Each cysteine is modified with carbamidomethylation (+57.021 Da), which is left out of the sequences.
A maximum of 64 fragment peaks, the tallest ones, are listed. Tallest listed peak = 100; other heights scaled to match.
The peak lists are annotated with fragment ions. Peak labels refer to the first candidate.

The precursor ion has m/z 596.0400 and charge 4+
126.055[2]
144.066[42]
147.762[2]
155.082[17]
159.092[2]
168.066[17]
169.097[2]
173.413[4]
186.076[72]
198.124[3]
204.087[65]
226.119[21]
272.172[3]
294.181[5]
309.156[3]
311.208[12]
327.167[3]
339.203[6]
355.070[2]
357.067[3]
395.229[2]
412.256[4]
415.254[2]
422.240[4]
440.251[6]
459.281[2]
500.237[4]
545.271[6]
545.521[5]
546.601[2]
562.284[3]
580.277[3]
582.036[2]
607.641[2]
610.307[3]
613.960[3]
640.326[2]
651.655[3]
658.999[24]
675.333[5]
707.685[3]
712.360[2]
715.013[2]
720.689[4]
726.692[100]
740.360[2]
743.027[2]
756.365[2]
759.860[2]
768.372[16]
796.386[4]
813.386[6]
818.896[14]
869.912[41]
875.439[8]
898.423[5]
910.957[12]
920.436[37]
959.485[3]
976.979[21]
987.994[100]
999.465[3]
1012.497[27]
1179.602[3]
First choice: not identified

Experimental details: The biological source of the sample is Homo sapiens. Experimental condition: strain: OVCAR-3; material: secretome (conditioned culture medium); genotype: COSMC knockout (SimpleCell); medium: RPMI 1640 with 10% fetal calf serum; health: ovarian cancer; extract: VVA lectin weak affinity chromatography Tn-glycopeptide enrichment. The proteins had been digested by trypsin. Fragmentation by HCD; spectra measured on Orbitrap Fusion.